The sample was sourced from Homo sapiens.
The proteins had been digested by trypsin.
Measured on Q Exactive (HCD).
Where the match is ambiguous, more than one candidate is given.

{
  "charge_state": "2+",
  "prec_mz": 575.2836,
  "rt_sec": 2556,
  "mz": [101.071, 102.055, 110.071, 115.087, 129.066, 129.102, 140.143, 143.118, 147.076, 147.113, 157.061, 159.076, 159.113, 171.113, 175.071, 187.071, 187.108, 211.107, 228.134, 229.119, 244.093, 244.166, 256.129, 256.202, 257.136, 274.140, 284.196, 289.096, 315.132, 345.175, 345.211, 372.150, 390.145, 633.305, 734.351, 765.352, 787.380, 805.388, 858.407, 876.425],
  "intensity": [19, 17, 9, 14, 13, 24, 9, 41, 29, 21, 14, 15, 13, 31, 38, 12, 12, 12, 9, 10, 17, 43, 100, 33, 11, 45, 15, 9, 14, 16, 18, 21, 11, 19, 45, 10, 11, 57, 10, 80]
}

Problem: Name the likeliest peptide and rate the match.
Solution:
1. SSVAATC[Carbamidomethyl]QTPK (high, 99%)

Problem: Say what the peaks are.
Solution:
mz,ion
147.113,y1
244.166,y2
345.211,y3
633.305,y5
734.351,y6
805.388,y7
876.425,y8
175.071,b2
274.140,b3
345.175,b4
129.102,y1-H2O
787.380,y7-H2O
858.407,y8-H2O
157.061,b2-H2O
256.129,b3-H2O
147.076,a2
143.118,internal VA-CO
159.113,internal SV-CO
171.113,internal VA
187.108,internal SV
289.096,internal C[Carbamidomethyl]Q
390.145,internal TC[Carbamidomethyl]Q
101.071,Imm-Q

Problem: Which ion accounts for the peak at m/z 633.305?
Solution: The ion y5 gives the peak at m/z 633.305; it corresponds to the last 5 residues (CQTPK), charge 1+.

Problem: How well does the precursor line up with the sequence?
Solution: The calculated value is m/z 575.2821, and the resulting error is +2.7 ppm.